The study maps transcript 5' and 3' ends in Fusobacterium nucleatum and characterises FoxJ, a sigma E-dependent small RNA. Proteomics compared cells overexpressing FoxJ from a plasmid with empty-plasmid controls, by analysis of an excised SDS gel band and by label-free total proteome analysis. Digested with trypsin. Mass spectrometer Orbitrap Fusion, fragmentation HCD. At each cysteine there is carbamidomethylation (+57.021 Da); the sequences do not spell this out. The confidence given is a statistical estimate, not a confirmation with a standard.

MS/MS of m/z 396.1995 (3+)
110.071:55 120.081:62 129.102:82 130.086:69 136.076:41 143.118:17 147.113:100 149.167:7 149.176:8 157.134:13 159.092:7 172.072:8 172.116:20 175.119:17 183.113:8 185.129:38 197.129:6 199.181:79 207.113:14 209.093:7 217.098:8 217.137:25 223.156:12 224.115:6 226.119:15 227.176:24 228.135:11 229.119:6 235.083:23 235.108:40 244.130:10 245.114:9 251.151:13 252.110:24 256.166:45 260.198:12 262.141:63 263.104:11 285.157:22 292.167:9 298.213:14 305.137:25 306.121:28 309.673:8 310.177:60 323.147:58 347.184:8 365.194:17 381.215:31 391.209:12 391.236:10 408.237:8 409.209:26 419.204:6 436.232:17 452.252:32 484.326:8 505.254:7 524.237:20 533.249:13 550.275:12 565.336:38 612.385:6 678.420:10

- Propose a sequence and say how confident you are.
  - ANHLNLDFDK [high]

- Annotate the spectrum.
  110.071  Imm-H
120.081  Imm-F
129.102  y1-H2O
130.086  y1-NH3
147.113  y1
244.130  y2-H2O
245.114  y2-NH3
262.141  y2
305.137  b3-H2O
306.121  b3-NH3
323.147  b3
365.194  internal-NHL
408.237  a4
409.209  y3
419.204  b4-NH3
436.232  b4
524.237  y4
533.249  b5-NH3
550.275  b5

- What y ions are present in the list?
  y1, y2, y3 and y4.